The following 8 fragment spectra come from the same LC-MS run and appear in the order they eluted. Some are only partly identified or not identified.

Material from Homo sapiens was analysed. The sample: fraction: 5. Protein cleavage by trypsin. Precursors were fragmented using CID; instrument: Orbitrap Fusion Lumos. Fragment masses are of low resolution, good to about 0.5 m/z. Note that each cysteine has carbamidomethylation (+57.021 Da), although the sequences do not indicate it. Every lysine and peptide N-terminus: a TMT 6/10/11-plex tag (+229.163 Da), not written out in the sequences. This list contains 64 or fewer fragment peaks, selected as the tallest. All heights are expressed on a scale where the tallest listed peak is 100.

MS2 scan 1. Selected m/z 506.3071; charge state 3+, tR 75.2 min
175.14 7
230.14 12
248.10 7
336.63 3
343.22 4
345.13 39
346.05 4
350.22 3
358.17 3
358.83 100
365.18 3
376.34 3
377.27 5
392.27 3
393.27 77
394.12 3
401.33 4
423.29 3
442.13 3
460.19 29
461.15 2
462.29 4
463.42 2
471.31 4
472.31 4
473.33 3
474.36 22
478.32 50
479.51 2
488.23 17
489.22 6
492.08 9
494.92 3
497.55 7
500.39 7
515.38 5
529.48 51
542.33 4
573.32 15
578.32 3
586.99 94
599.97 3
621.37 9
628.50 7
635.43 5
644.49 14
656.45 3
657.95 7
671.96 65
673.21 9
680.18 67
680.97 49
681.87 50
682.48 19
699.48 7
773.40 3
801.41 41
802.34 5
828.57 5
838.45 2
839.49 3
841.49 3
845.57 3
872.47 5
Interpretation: N[+0.9840]DLVEALKR, probability 99%
From protein: F-actin-capping protein subunit beta (CAPZB, P47756); Location: 260-268
Assignments:
mz,ion
175.14,y1 +R
358.83,y4^2+ +ALK
845.57,y5 +E
423.29,y5^2+
529.48,y7^2+ +LV
586.99,y8^2+ +D
345.13,b1 +N[+0.9840]
460.19,b2 +D
573.32,b3 +L
336.63,b4^2+ +V
801.41,b5 +E
872.47,b6 +A
671.96,b8^2+ +LK
461.15,b2 M+1
802.34,b5 M+1

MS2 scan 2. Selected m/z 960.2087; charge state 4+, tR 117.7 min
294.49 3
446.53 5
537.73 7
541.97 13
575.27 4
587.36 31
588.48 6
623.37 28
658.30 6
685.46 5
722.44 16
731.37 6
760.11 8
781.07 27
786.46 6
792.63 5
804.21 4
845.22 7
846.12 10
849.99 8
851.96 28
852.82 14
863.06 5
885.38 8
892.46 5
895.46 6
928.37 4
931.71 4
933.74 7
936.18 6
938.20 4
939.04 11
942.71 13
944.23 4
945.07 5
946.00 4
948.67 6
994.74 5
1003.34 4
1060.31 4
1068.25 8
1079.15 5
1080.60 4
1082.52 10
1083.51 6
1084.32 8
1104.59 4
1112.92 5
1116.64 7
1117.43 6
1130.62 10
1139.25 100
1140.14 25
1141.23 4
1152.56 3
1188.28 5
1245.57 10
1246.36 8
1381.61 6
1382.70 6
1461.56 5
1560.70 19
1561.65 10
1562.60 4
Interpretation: IGEFCM[+15.9949]VYSEVPNFSEPNPEYSTQQAPNK with an M+1 precursor, probability 90%
From protein: SOSS complex subunit B1 (NABP2, Q9BQ15); Location: 95-123
Assignments:
mz,ion
587.36,y3 +PNK
786.46,y5 +QA
851.96,y13^2+
1139.25,y18^2+
1082.52,b7
541.97,b7^2+
1245.57,b8 +Y
623.37,b8^2+
1461.56,b10 +SE
1560.70,b11 +V
781.07,b11^2+
1068.25,b16^2+
1116.64,b17^2+ +P
588.48,y3 M+1
1083.51,b7 M+1
1561.65,b11 M+1

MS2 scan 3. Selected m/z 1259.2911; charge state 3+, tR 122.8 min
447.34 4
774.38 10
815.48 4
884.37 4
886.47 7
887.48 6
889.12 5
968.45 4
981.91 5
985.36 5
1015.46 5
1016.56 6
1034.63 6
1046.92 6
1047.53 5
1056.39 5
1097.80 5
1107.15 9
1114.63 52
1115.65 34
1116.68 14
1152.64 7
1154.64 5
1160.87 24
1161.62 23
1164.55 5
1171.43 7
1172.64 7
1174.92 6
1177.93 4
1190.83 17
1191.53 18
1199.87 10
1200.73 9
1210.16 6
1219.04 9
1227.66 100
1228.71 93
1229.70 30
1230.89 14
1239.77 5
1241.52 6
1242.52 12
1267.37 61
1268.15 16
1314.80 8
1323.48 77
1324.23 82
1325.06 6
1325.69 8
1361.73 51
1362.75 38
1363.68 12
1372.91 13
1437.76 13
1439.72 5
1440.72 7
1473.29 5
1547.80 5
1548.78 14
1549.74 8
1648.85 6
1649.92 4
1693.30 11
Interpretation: QESLQAEVIPDPM[+15.9949]EGEQTWPTEEELSEAK with an M+1 precursor, probability 85%; else something unlisted, probability 15%
From protein: Pre-rRNA-processing protein TSR1 homolog (TSR1, Q2NL82); Location: 352-380
Assignments:
mz,ion
447.34,y2 +AK
1034.63,y7
1361.73,y10 +PTE
1547.80,y11 +W
774.38,y11^2+
1648.85,y12 +T
889.12,y13^2+ +Q
981.91,y15^2+ +GE
815.48,b5
886.47,b6 +A
1015.46,b7 +E
1227.66,b9 +VI
1439.72,b11 +PD
1016.56,y7-H2O
1114.63,b8 or b18^2+
1228.71,b9 M+1
1362.75,y10 M+1
1649.92,y12 M+1

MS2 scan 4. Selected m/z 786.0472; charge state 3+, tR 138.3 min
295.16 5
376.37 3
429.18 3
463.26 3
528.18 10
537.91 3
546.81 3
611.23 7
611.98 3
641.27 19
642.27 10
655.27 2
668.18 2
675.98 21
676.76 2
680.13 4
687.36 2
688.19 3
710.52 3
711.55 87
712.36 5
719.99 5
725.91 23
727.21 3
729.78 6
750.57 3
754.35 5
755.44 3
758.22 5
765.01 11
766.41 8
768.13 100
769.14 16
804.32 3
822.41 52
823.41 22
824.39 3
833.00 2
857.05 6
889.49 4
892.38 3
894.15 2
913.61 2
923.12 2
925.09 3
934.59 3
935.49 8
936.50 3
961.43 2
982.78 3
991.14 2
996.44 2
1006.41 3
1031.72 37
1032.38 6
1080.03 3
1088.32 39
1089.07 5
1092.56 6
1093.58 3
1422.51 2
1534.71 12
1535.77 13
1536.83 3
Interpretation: QEEFESIEEALPDTDVLY, probability 90%
From protein: Multifunctional protein CAD (CAD, P27708); Location: 2126-2143
Assignments:
mz,ion
295.16,y2 +LY
822.41,y7
935.49,y8 +L
1006.41,y9 +A
892.38,b5
1092.56,b7 +SI
675.98,b9^2+ +EE
711.55,b10^2+ +A
1534.71,b11 +L
768.13,b11^2+
1031.72,b16^2+
1088.32,b17^2+ +L
804.32,y7-H2O
961.43,b6-H2O
823.41,y7 M+1
936.50,y8 M+1
1093.58,b7 M+1
1535.77,b11 M+1

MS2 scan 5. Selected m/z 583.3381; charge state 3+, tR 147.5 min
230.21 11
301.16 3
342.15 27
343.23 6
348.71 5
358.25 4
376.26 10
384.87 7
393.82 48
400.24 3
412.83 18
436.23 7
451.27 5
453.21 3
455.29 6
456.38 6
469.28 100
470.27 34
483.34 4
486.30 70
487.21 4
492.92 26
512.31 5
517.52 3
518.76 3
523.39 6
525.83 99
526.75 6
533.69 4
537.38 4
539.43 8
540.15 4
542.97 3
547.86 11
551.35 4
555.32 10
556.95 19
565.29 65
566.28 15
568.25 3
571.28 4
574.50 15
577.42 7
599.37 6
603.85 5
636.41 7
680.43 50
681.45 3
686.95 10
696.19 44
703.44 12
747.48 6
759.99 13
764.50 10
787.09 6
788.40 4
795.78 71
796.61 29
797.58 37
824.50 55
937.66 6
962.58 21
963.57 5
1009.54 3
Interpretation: LLEVYDQLFK, carrying a sodium ion in place of a proton (+21.982 Da) at an undetermined site, probability 40%; else something unlisted, probability 60%
Assignments:
mz,ion
376.26,y1 +K
523.39,y2 +F
636.41,y3 +L
764.50,y4 +Q
451.27,y5^2+ +D[+21.9819]
703.44,y9^2+
456.38,b2 +LL
492.92,b6^2+
556.95,b7^2+ +Q
686.95,b9^2+ +LF
358.25,y1-H2O
747.48,y4-NH3
547.86,b7-H2O^2+

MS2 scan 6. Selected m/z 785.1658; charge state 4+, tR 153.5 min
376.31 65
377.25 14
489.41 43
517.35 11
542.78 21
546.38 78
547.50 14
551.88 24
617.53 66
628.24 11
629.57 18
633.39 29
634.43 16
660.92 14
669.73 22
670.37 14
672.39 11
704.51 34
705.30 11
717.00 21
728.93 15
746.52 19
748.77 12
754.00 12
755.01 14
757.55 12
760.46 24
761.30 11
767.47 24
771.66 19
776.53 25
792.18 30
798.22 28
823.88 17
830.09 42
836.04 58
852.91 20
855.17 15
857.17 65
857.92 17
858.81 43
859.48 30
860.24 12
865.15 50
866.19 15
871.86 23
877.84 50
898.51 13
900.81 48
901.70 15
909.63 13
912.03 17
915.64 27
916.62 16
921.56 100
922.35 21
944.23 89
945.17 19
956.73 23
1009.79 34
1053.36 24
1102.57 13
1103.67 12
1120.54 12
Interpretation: GTQLMN[+0.9840]GTSMSSPNACGGIALILSGLK, probability 85%; else something unlisted, probability 15%
From protein: Tripeptidyl-peptidase 2 (TPP2, P29144); Location: 441-467
Assignments:
mz,ion
376.31,y1 +K
489.41,y2 +L
546.38,y3 +G
633.39,y4 +S
746.52,y5 +L
859.48,y6 +I
857.17,y15^2+
900.81,y16^2+ +S
944.23,y17^2+ +S
1009.79,y18^2+ +M
1053.36,y19^2+ +S
760.46,b5
1120.54,b9
1102.57,b9-H2O
377.25,y1 M+1
547.50,y3 M+1
634.43,y4 M+1
761.30,b5 M+1

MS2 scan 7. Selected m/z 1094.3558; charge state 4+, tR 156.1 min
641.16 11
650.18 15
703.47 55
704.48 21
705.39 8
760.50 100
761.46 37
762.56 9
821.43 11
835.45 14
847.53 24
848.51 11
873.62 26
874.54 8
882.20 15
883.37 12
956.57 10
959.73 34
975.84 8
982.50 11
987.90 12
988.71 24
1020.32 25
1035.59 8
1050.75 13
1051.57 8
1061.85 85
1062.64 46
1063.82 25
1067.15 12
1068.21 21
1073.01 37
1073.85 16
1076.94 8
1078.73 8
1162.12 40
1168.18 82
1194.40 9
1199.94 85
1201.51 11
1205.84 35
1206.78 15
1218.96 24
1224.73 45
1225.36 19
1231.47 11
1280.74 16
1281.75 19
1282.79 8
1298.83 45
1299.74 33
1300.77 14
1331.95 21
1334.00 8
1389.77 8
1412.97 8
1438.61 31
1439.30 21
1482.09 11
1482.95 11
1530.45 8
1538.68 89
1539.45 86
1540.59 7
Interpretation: NSFGVIPSTPLAIHTPLM[+15.9949]PNQSIDVSLPLNTLGPVMK with an M+1 precursor, probability 80%; else something unlisted, probability 20%
Assignments:
mz,ion
703.47,y4
760.50,y5 +G
873.62,y6 +L
1298.83,y10
1199.94,y20^2+
847.53,b6
1061.85,b18^2+
1231.47,b21^2+ +PNQ
1438.61,b25^2+
1482.09,b26^2+ +S
1538.68,b27^2+ +L
956.57,y7-H2O
1281.75,y10-NH3
987.90,y25^3+ or b17^2+
704.48,y4 M+1
761.46,y5 M+1
848.51,b6 M+1
874.54,y6 M+1
1282.79,y10-NH3 M+1
1299.74,y10 M+1

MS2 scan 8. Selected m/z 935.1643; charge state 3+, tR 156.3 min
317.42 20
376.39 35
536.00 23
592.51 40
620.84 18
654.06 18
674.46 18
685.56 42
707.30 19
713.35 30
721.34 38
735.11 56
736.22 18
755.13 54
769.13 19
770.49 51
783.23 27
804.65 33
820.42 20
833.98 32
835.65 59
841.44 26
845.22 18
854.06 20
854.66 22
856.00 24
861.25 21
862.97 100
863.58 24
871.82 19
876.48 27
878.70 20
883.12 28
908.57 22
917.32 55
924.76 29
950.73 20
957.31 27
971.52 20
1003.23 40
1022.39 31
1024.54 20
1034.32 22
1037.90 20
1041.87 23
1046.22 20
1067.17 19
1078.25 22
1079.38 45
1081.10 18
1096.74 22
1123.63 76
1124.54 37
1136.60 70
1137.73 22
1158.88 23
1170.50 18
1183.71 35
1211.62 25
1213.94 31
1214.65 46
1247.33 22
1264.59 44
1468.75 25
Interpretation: AVSSAIAQLLGEVAQGN[+0.9840]ENYAGIAAR, probability 60%; else AVSSAIAQLLGEVAQGNEN[+0.9840]YAGIAAR, probability 25%; else something unlisted, probability 15%
Too few site-determining ions to place the modification firmly.
From protein: Talin-1 (TLN1, Q9Y490); Location: 1097-1122
Assignments under the best match:
mz,ion
317.42,y3 +AAR
721.34,y7
835.65,y8 +N
1079.38,y10 +N[+0.9840]E
1136.60,y11 +G
1264.59,y12 +Q
536.00,b9^2+
1183.71,b10 +L
1468.75,b13 +GEV
735.11,b13^2+
770.49,b14^2+ +A
862.97,b16^2+ +QG
1123.63,b20^2+
854.06,b16-H2O^2+
1137.73,y11 M+1